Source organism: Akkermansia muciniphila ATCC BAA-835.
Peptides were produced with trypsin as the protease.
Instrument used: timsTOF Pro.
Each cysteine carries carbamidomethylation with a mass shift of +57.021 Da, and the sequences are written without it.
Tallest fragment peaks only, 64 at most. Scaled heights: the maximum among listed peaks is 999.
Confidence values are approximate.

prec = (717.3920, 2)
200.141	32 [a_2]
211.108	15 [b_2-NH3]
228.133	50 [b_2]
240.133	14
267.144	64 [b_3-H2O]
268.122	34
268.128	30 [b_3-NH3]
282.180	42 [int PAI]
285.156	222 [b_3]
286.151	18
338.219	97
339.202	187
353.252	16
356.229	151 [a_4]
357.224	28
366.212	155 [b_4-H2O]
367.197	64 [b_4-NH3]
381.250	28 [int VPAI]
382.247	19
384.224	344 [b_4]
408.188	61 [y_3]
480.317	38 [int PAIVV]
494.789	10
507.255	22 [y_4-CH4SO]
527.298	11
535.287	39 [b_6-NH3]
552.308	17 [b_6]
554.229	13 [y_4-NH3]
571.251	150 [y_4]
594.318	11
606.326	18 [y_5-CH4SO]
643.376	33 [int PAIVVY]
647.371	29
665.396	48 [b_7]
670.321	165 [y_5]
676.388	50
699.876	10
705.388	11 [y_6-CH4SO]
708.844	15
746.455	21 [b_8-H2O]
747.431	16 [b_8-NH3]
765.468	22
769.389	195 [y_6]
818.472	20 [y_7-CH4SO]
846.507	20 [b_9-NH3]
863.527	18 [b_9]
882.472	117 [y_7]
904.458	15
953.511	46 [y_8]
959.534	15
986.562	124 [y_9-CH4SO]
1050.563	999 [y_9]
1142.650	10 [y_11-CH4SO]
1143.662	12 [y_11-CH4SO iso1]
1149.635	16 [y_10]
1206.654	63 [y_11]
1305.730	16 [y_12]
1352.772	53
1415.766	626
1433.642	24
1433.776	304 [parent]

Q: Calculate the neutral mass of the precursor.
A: Take the m/z, subtract 1.00728, multiply what remains by 2, and you get 1432.769 Da.

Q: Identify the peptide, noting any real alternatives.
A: QVGVPAIVVYM(+15.99)NK
Probability: 0.99

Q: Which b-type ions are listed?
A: b2, b3, b4, b6, b7 and b9.

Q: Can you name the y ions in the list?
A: y3, y4, y5, y6, y7, y8, y9, y10, y11 and y12.

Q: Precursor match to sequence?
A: Taking 717.3947 as the calculated m/z, the error equals -3.7 ppm.